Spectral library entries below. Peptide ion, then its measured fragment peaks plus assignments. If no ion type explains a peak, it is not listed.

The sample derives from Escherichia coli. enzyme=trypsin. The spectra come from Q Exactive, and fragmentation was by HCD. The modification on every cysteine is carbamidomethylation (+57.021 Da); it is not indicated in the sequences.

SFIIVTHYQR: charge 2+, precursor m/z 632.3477
101.071: 908 "imm. Q"
110.071: 2783 "imm. H"
120.081: 2178 "imm. F"
136.075: 3191 "imm. Y"
158.092: 665 "y1-NH3"
175.119: 3818 "y1"
199.180: 1609 "internal-II-CO"
207.112: 9999 "a2"
227.175: 991 "internal-II"
235.107: 9428 "b2"
239.114: 851 "internal-TH"
292.128: 638 "internal-YQ"
301.129: 504 "internal-HY"
303.175: 975 "y2"
338.183: 555 "internal-VTH"
348.191: 4182 "b3"
352.676: 1012 "y5++"
402.215: 684 "y6++"
449.213: 552 "y3-NH3"
458.753: 793 "y7++"
461.278: 578 "b4"
466.243: 1395 "y3"
603.299: 2097 "y4"
687.320: 521 "y5-NH3"
704.346: 4965 "y5"
786.390: 518 "y6-NH3"
803.414: 6313 "y6"
916.499: 4462 "y7"
1029.580: 1372 "y8"
Certainty: 99%

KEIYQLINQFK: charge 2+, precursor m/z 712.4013
101.071: 1540 "imm. Q"
101.107: 724 "a1"
120.081: 3137 "imm. F"
129.102: 9999 "y1-H2O"
130.086: 1665 "y1-NH3"
136.076: 4343 "imm. Y"
147.113: 2314 "y1"
240.134: 2705 "b2-H2O"
241.118: 823 "b2-NH3"
258.145: 1324 "b2"
294.181: 2597 "y2"
341.218: 2210 "internal-LIN"
353.218: 1128 "b3-H2O"
355.233: 743 "internal-QLI"
371.229: 1190 "b3"
405.213: 2829 "y3-NH3"
519.253: 964 "y4-NH3"
536.283: 2032 "y4"
649.367: 1271 "y5"
762.454: 1219 "y6"
775.432: 922 "b6"
1053.573: 1328 "y8"
1166.658: 755 "y9"
Certainty: 99%

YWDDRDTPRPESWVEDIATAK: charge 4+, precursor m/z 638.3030
200.139: 2016 "y2-H2O"
201.123: 4603 "y2-NH3"
218.150: 7112 "y2"
229.118: 2502 "internal-VE"
245.076: 2056 "internal-ED"
319.197: 7806 "y3"
322.155: 4442 "a2"
350.149: 1729 "b2"
372.225: 2282 "y4-H2O"
390.234: 7681 "y4"
503.318: 5513 "y5"
603.268: 1539 "b9++"
618.347: 6863 "y6"
696.010: 2496 "y18+++"
716.315: 4490 "b11++"
729.383: 2711 "y7-H2O"
734.353: 3767 "y19+++"
747.389: 9999 "y7"
750.828: 3288 "b12-H2O++"
751.328: 3637 "b12-H2O++ 13C"
759.833: 7615 "b12++"
796.380: 4409 "y20+++"
844.356: 1955 "b13-NH3++"
846.456: 1922 "y8"
852.873: 8642 "b13++"
902.404: 2212 "b14++"
1024.442: 3483 "b16++"
Certainty: 99%

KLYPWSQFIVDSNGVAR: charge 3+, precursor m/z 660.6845
136.076: 2461 "imm. Y"
158.092: 931 "y1-NH3"
159.092: 2337 "imm. W"
175.119: 3923 "y1"
216.097: 1042 "internal-SQ"
228.133: 659 "internal-GVA"
229.129: 638 "y2-NH3"
233.164: 896 "internal-FI-CO"
246.156: 1089 "y2"
256.144: 1119 "internal-PW-CO"
261.158: 561 "internal-FI"
284.139: 2414 "internal-PW"
371.170: 778 "internal-PWS"
374.129: 761 "internal-DSNG"
387.237: 1024 "b3-H2O"
402.245: 1605 "y4"
405.250: 2229 "b3"
516.289: 1620 "y5"
586.299: 785 "y6-NH3"
603.321: 7914 "y6"
646.294: 1233 "internal-PWSQF"
688.381: 970 "b5"
700.333: 684 "y7-H2O"
701.322: 1070 "y7-NH3"
718.347: 9032 "y7"
757.398: 779 "b6-H2O"
759.383: 637 "internal-PWSQFI"
775.413: 748 "b6"
799.402: 793 "y8-H2O"
817.415: 9999 "y8"
886.452: 575 "b7-NH3"
903.471: 3449 "b7"
930.501: 2336 "y9"
1050.541: 3044 "b8"
1077.564: 1210 "y10"
1163.619: 666 "b9"
Certainty: 99%

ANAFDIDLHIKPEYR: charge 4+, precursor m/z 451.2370
136.075: 2140 "imm. Y"
158.092: 5933 "a2"
169.061: 4494 "b2-NH3"
175.119: 9999 "y1"
186.087: 5359 "b2"
201.123: 9788 "internal-DI-CO"
223.155: 3261 "internal-LH-CO"
229.117: 2411 "internal-DI"
235.106: 1050 "internal-FD-CO"
251.150: 5559 "internal-LH"
263.101: 1525 "internal-FD"
321.155: 1752 "y2-NH3"
338.182: 7884 "y2"
344.146: 2620 "internal-DID"
364.231: 1333 "internal-LHI"
366.176: 4927 "internal-DLH"
471.760: 5432 "y7++"
479.259: 2082 "internal-IDLH"
528.307: 2772 "y8++"
564.277: 8749 "y4"
585.818: 4255 "y9++"
642.361: 2254 "y10++"
692.371: 9083 "y5"
699.872: 2974 "y11++"
805.456: 6191 "y6"
942.510: 2683 "y7"
Certainty: 99%

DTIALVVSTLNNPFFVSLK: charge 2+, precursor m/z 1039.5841
147.112: 3383 "y1"
260.198: 3893 "y2"
284.196: 2987 "internal-ALV"
298.212: 2795 "internal-IAL"
312.155: 7069 "b3-H2O"
330.166: 6713 "b3"
347.228: 4854 "y3"
383.193: 3785 "b4-H2O"
401.203: 9999 "b4"
496.279: 5221 "b5-H2O"
514.287: 8477 "b5"
613.362: 3119 "b6"
837.483: 6400 "y7"
1065.574: 3205 "y9"
1178.671: 2714 "y10"
1366.727: 4633 "y12"
1465.828: 4325 "y13"
Certainty: 99%